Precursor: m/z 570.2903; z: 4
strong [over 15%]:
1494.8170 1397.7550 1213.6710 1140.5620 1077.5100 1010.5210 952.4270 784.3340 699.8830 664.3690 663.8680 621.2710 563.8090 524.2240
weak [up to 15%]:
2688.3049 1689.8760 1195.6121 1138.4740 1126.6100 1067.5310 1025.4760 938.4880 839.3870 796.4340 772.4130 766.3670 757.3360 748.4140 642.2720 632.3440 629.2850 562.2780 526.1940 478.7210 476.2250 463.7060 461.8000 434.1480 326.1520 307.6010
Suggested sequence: WHAEPYPAISPTRPELSAAGK [fairly high]
Modifications: none | Theoretical neutral mass: 2277.1542 Da | Precursor error: -9.7 ppm | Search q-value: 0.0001 | Source protein: NAD(P)-binding protein (PDIGIT_LOCUS2719, A0A9W4XR56) | Taxon: Periconia digitata | Observed mass: 2277.132 Da | Order not shown by the fragments: W1-E4, I9-S10, P11-R13, P14-K21
Fragment annotation:
- 524.22: b4
- 563.81: y11^2
- 621.27: b5
- 663.87: y13^2
- 664.37: y13^2 M+1
- 772.41: y8
- 784.33: b6
- 952.43: b8
- 1126.61: y11
- 1397.76: y14
- 1494.82: y15

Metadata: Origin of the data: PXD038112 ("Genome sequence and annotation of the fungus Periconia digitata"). Biological source: Periconia digitata. Conditions of this sample: strain: Y3 (CNCM I-4278); material: mycelium. Proteolytic enzyme: trypsin. Spectrometer: timsTOF Pro.